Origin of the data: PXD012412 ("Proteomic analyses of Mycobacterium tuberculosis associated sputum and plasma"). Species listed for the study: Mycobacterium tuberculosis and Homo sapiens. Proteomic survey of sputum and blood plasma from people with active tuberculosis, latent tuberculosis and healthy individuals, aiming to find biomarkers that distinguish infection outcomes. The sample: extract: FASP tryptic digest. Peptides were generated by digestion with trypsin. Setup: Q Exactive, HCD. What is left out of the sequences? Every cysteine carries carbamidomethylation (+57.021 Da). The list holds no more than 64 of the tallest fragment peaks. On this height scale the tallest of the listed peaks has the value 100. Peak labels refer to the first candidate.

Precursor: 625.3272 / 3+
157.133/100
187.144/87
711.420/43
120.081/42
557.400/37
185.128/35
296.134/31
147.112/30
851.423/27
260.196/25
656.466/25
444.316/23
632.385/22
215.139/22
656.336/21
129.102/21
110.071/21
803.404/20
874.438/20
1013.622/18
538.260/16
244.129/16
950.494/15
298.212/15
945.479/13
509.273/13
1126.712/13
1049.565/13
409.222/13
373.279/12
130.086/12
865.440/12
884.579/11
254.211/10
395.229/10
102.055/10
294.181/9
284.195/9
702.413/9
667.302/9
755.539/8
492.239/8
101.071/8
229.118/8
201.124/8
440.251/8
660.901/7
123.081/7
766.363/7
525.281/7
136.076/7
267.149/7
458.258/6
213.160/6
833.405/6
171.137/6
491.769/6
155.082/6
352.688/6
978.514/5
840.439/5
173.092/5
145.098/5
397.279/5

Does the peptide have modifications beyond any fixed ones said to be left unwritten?
No modifications to list.

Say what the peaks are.
y1 (147.112) | y2 (294.181) | y3 (395.229) | y4 (509.273) | y5 (656.336) | y6 (803.404) | y7 (874.438) | y8 (945.479) | b2 (215.139) | b5 (458.258) | y1-H2O (129.102) | y1-NH3 (130.086) | y4-NH3 (492.239) | b5-H2O (440.251) | b9-H2O (840.439) | a2 (187.144) | int SGV (244.129) | imm. E (102.055) | imm. F (120.081)

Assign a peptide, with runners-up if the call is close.
TLSGVVEATAAAFFNTFK
Posterior probability: 99%
Other possibilities: none in contention

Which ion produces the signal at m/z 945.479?
What appears at m/z 945.479 is y8, namely the last 8 residues (AAFFNTFK), charge 1+.

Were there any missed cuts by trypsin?
The peptide contains none.

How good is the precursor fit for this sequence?
Taking 625.3280 as the calculated m/z, the error equals -1.3 ppm.

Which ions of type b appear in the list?
b2 and b5.